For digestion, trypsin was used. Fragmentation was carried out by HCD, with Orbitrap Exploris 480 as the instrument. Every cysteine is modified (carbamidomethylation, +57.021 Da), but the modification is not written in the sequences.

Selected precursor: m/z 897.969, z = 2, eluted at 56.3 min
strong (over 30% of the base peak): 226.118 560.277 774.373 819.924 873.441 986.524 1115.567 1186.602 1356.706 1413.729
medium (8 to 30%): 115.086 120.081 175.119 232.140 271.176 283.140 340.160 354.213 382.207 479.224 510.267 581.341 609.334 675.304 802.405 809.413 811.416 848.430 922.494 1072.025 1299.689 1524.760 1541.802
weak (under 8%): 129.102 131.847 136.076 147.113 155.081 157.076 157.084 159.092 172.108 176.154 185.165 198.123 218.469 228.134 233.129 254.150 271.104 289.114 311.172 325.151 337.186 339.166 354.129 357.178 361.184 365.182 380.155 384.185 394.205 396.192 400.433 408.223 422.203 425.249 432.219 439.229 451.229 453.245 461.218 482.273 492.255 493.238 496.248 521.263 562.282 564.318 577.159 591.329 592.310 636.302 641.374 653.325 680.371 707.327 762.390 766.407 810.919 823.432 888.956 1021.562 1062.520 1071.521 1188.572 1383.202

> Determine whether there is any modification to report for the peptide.
None to report.

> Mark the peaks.
175.119 (y1 +R), 232.140 (y2 +G), 361.184 (y3 +E), 432.219 (y4 +A), 560.277 (y5 +Q), 675.304 (y6 +D), 774.373 (y7 +V), 873.441 (y8 +V), 986.524 (y9 +L), 1115.567 (y10 +E), 1186.602 (y11 +A), 1299.689 (y12 +L), 1356.706 (y13 +G), 1413.729 (y14 +G), 819.924 (y16 2+ +PQ), 848.430 (y17 2+ +G), 254.150 (b3 +VGP), 382.207 (b4 +Q), 439.229 (b5 +G), 496.248 (b6 +G), 609.334 (b7 +L), 680.371 (b8 +A), 809.413 (b9 +E), 922.494 (b10 +L), 1021.562 (b11 +V), 1524.760 (y15-NH3), 762.390 (y15-H2O 2+), 810.919 (y16-H2O 2+), 811.416 (y16-NH3 2+), 365.182 (b4-NH3), 422.203 (b5-NH3), 479.224 (b6-NH3), 591.329 (b7-H2O), 592.310 (b7-NH3), 129.102 (a2), 354.213 (a4), 581.341 (a7), 888.956 (precursor-H2O 2+), 155.081 (int GP), 198.123 (int PQ-CO), 226.118 (int PQ), 228.134 (int GGL), 283.140 (int GPQ), 340.160 (int GPQG), 453.245 (int PQGGL)

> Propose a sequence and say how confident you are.
VGPQGGLAELVVDQAEGR
P(correct): 99%

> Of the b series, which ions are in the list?
b3, b4, b5, b6, b7, b8, b9, b10 and b11.

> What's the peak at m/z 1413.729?
The ion y14 gives the peak at m/z 1413.729; it corresponds to the last 14 residues (GGLAELVVDQAEGR), charge 1+.